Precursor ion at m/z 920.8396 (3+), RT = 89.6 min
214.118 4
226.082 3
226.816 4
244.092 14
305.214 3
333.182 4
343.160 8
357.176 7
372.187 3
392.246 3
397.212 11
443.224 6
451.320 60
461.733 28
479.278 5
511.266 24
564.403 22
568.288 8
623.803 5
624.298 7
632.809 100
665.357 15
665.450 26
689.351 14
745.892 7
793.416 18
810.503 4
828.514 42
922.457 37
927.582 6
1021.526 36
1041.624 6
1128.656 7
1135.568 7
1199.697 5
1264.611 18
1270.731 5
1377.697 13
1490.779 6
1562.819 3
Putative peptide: [TMTpro]-SSWQEVNELIAASNVYTIK[TMTpro] - almost certain
Modifications: a TMTpro tag on the N-terminus and a TMTpro tag on K19
Mass error: -0.8 ppm
Cleavages seen: 18 of 18
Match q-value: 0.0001
Residues the ladder does not order: none
Peaks accounted for: y1 = 451.320, y2 = 564.403, y3 = 665.450, y4 = 828.514, y5 = 927.582, y6 = 1041.624, y7 = 1128.656, y8 = 1199.697, y9 = 1270.731, b1 = 392.246, b2 = 479.278, b3 = 665.357, b4 = 793.416, b5 = 922.457, b6 = 1021.526, b7 = 1135.568, b8 = 1264.611, b9 = 1377.697, b10 = 1490.779, y4-18 = 810.503, VN internal = 214.118, NE-18 internal = 226.082, NE internal = 244.092, EVN internal = 343.160, QEV internal = 357.176, ASNV internal = 372.187, whole tag = 305.214

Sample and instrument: Proteolysis was carried out with trypsin. Measurements were performed with Orbitrap Fusion Lumos as the instrument.